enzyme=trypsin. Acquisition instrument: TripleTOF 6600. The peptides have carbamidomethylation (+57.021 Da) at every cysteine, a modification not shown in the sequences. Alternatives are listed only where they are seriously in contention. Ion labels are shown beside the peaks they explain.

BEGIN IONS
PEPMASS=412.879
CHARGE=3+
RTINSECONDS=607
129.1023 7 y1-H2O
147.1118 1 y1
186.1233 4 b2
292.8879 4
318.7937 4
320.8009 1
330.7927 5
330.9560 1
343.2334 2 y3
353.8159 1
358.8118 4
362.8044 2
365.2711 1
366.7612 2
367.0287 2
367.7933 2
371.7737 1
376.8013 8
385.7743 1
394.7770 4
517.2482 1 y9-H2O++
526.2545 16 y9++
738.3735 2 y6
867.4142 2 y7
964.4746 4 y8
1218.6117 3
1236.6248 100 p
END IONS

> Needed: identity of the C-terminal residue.
K = lysine.

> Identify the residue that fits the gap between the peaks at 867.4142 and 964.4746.
Measured gap 97.0604 versus residue mass 97.0528: a match to proline (P).

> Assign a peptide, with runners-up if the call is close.
* GKSPEEEHPVK, probability 0.99

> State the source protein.
Mannitol dehydrogenase (CEY00_Acc07936, A0A2R6RE09), residues 2 to 12 (shared; other genes: 1).

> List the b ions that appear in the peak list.
b2.

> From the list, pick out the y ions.
y1, y3, y6, y7, y8 and y9.